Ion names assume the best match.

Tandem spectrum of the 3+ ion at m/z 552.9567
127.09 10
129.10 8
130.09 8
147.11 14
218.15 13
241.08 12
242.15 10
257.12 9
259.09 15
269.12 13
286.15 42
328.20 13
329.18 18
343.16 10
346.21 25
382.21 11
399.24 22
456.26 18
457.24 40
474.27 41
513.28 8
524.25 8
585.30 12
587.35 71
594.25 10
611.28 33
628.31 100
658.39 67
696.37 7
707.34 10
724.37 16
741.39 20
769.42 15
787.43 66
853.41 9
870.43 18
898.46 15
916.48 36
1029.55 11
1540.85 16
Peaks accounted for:
- y1, 147.11
- y2, 218.15
- y3, 346.21
- y4, 474.27
- y5, 587.35
- y6, 658.39
- y7, 787.43
- y8, 916.48
- y9, 1029.55
- b2, 286.15
- b3, 399.24
- b4, 513.28
- b5, 628.31
- b6, 741.39
- b7, 870.43
- y1-18, 129.10
- y1-17, 130.09
- y3-18, 328.20
- y3-17, 329.18
- y4-18, 456.26
- y4-17, 457.24
- y7-18, 769.42
- y8-18, 898.46
- b2-17, 269.12
- b3-17, 382.21
- b5-17, 611.28
- b6-17, 724.37
- b7-17, 853.41
- EE-18 internal, 241.08
- LQ internal, 242.15
- QQ internal, 257.12
- EE internal, 259.09
- LND internal, 343.16
Match: [+43.0058]-NKLNDLEEALQQAK
Confidence: 70%
Could also be: NK[+43.0058]LNDLEEALQQAK, 15%
Precursor neutral mass: 1655.848 Da

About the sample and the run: The sample was prepared from Enterobacter cloacae. Sample conditions: strain: ATCC 23355; material: cell lysate; extract: streptavidin enrichment of click-labelled proteins. The digest was prepared with trypsin. Measured on Q Exactive Plus. Charge deconvolution was applied to those fragments whose charge was readable.